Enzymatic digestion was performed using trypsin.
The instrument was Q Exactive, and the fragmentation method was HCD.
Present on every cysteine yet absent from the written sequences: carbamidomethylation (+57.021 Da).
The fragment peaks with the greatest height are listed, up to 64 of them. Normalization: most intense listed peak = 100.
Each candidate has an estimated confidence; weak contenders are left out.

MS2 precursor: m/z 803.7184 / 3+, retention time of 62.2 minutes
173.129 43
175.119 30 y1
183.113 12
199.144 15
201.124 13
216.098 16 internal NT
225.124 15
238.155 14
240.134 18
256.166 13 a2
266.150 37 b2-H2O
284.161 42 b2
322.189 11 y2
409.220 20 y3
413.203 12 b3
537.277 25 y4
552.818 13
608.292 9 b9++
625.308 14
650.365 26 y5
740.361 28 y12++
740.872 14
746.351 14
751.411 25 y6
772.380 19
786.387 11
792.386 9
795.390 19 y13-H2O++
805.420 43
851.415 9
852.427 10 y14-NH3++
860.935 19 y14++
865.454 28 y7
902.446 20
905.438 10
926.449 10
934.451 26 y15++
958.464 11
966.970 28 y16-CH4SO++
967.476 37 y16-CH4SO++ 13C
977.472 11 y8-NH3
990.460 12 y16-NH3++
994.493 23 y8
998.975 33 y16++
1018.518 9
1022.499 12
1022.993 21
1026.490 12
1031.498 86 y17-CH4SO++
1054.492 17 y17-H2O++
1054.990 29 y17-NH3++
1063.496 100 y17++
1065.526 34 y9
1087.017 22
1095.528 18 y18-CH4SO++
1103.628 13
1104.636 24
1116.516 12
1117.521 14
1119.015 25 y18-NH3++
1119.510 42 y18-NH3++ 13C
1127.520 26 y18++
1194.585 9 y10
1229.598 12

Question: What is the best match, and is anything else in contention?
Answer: [Acetyl]-LQEEM[Oxidation]LQREEAENTLQSFR - good

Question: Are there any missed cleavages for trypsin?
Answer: Missed cleavages: 1; C-terminal to R8.